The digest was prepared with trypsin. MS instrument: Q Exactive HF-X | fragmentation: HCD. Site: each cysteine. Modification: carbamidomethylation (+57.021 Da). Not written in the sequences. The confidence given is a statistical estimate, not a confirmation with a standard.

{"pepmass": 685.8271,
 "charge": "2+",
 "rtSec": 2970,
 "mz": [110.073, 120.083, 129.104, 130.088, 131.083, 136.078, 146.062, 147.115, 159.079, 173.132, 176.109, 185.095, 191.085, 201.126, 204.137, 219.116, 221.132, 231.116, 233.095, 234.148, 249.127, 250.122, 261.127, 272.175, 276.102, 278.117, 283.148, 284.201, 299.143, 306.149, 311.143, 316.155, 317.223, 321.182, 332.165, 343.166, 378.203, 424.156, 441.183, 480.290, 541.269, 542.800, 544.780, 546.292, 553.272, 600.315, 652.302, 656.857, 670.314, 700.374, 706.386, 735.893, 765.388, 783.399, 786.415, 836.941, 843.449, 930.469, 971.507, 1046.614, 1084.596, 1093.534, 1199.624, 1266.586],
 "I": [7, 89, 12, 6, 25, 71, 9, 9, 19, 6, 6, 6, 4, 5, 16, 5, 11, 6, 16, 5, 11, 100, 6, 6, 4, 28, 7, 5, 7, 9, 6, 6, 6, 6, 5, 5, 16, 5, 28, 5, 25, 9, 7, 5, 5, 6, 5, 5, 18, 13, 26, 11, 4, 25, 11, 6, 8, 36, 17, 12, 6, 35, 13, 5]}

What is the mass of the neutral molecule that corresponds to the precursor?
The m/z less the proton mass (1.00728), all multiplied by 2, is 1369.640 Da.

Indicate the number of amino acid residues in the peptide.
Peptide length = 11 residues.

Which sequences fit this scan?
NYYFLEYGSSK [99%]

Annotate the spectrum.
immonium F: 120.08
y1-H2O: 129.10
y1-NH3: 130.09
immonium Y: 136.08
y1: 147.12
y2: 234.15
a2: 250.12
b2: 278.12
internal YF-CO: 283.15
internal YF: 311.14
y3: 321.18
y4: 378.20
b3-NH3: 424.16
b3: 441.18
y5: 541.27
internal YFLE: 553.27
y6-H2O: 652.30
y6: 670.31
y7-H2O: 765.39
y7: 783.40
y8: 930.47
y9: 1093.53

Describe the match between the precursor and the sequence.
The m/z should be 685.8168 in theory, so the error is +15.0 ppm.

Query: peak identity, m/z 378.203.
m/z 378.203 is assigned as y4, that is, the last 4 residues (GSSK), charge 1+.

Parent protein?
Uncharacterized protein (MX635_04245, A0AAW8RBD8, Carnobacterium divergens), residues 3 to 13 (shared; other genes: 1).

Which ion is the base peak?
Identity of m/z 250.122: a2 - the first 2 residues (NY), charge 1+, minus CO.